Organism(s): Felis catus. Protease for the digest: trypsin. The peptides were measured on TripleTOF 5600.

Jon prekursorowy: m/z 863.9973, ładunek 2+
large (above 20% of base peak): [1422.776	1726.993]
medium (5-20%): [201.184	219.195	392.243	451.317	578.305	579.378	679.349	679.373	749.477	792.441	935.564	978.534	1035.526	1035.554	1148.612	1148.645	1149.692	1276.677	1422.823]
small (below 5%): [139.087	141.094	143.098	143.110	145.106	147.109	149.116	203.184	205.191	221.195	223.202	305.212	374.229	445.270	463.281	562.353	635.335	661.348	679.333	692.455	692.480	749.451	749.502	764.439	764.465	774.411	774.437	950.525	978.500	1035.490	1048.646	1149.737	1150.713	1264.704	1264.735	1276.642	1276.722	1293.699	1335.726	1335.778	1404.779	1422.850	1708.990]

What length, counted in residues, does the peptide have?
It has 10 residues.

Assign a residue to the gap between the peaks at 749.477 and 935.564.
The distance between the peaks is 186.087, which fits the residue mass of tryptophan (W), 186.079.

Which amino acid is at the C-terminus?
K, that is, lysine.

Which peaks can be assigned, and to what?
451.317 = y1 +K(itraq8); 579.378 = y2 +Q; 692.455 = y3 +I; 749.477 = y4 +G; 935.564 = y5 +W; 1048.646 = y6 +L; 1149.692 = y7 +T; 1264.735 = y8 +D; 1335.778 = y9 +A; 392.243 = b1 +(itraq8)-S; 463.281 = b2 +A; 578.305 = b3 +D; 679.349 = b4 +T; 792.441 = b5 +L; 978.534 = b6 +W; 1035.554 = b7 +G; 1148.612 = b8 +I; 1276.677 = b9 +Q; 562.353 = y2-NH3; 445.270 = b2-H2O; 661.348 = b4-H2O; 774.437 = b5-H2O; 764.439 = a5; 950.525 = a6; 1726.993 = precursor; 305.212 = cleaved tag

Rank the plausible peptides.
(itraq8)-SADTLWGIQK(itraq8) - 0.99